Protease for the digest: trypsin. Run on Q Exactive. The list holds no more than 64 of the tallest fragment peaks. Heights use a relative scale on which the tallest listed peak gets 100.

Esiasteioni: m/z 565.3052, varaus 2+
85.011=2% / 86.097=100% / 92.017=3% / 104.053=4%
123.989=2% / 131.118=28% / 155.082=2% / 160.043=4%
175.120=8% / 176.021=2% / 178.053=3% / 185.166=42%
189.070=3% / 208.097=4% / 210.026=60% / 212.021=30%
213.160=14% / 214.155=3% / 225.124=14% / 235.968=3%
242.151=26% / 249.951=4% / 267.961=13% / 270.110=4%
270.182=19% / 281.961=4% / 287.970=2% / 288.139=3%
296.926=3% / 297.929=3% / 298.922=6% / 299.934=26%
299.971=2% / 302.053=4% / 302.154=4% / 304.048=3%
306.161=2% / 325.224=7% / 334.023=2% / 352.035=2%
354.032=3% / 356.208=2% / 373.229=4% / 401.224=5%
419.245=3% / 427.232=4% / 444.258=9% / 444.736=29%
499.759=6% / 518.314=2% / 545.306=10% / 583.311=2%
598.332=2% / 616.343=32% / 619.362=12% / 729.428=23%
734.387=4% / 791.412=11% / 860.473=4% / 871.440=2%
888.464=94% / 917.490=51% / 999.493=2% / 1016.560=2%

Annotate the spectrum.
y1 (175.120) | y2 (306.161) | y3 (419.245) | y4 (518.314) | y5 (619.362) | y6 (734.387) | y7 (791.412) | y8 (888.464) | y8^2+ (444.736) | b2 (242.151) | y8-NH3 (871.440) | y9-NH3 (999.493) | y9-H2O^2+ (499.759) | b2-NH3 (225.124) | a2 (214.155) | int(PG) (155.082) | int(PGD) (270.110) | int(PGDTVL) (583.311) | imm. L/I (86.097) | imm. M (104.053)

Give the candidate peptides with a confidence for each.
IQPGDTVLMR
Confidence in the match: 0.99
Probably co-isolated: LVGMIATPATR (2+, m/z 565.32): b2 (213.160) | b3 (270.182) | b4 (401.224) | y4 (444.258) | y5 (545.306) | y6 (616.343) | y7 (729.428) | y8 (860.473) | y9 (917.490) | y10 (1016.560)